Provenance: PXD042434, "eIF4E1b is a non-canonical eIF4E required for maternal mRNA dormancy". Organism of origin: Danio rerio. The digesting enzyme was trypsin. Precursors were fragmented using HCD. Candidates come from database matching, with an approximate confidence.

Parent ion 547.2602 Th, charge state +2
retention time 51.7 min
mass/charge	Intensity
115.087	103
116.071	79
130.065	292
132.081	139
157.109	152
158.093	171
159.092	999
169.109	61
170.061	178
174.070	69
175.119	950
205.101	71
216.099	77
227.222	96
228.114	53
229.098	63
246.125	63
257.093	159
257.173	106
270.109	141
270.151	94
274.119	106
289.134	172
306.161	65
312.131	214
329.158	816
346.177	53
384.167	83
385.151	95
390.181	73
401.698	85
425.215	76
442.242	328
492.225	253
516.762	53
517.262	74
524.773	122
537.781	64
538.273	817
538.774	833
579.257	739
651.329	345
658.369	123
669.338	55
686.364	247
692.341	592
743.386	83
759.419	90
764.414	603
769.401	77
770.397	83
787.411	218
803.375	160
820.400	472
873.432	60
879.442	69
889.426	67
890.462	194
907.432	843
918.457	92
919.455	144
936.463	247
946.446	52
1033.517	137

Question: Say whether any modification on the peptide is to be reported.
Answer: No reportable modification.

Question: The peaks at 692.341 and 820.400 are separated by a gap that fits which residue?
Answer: With a residue mass of 128.059, glutamine (Q) matches the gap of 128.059.

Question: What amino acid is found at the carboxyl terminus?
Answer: Residue: arginine (R).

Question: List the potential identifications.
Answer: WSQLSGMER
Conf.: very strong

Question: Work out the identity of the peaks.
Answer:
157.109,y(1)-H2O
158.093,y(1)-NH3
159.092,immonium W
175.119,y(1)
246.125,a(2)
274.119,b(2)
384.167,b(3)-H2O
385.151,b(3)-NH3
401.698,y(7)-H2O++
492.225,y(4)
579.257,y(5)
692.341,y(6)
803.375,y(7)-NH3
820.400,y(7)
889.426,y(8)-H2O
907.432,y(8)
Probable co-eluting peptide: RGDLPFTMR, charge 2, m/z 546.79; its peaks: y(2) 306.161, b(3) 329.158, b(4) 442.242, y(5) 651.329, b(6) 686.364, y(6) 764.414, b(7) 787.411, y(7) 879.442, b(8) 918.457, y(8) 936.463